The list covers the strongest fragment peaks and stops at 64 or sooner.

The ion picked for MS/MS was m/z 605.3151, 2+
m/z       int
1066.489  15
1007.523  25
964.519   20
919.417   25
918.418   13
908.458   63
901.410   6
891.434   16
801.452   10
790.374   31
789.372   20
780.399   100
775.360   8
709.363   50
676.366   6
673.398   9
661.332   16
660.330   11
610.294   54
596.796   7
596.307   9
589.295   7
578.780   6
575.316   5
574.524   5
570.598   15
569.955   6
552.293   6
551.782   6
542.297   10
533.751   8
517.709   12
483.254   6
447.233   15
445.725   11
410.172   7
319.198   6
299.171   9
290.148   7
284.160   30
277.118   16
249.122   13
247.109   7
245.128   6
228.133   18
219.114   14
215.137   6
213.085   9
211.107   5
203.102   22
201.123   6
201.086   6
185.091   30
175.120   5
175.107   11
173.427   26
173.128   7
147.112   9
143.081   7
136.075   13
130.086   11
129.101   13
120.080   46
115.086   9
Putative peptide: TTVQAVYNSAR (very high)
Modifications: none; Chemical formula: C51H84N16O18; Monoisotopic mass: 1208.6149 Da; Precursor mass error: +0.6 ppm; Matched intensity: 51%; Bond coverage: 7 of 10; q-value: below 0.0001; Observed mass: 1208.616 Da
Assignments: y7 = 780.399; y8 = 908.458; y5 = 610.294; y6 = 709.363; b2-H2O = 185.091; b3-H2O = 284.160; y9 = 1007.523; b2 = 203.102; int(VQ) = 228.133; y8-NH3 = 891.434; y4 = 447.233; Y immonium = 136.075; y8-H2O++ = 445.725; a2 = 175.107; int(VQA) = 299.171; p-H2O++ = 596.307; p-NH3++ = 596.796; int(TV-CO) = 173.128; b5-H2O = 483.254; int(TV) = 201.123; y1 = 175.120

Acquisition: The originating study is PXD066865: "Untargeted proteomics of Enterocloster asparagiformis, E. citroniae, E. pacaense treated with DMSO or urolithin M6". Sample conditions: material: cell lysate; treatment: vehicle (DMSO); time: 4 h. Digestion enzyme: trypsin. Data acquired on Orbitrap Fusion.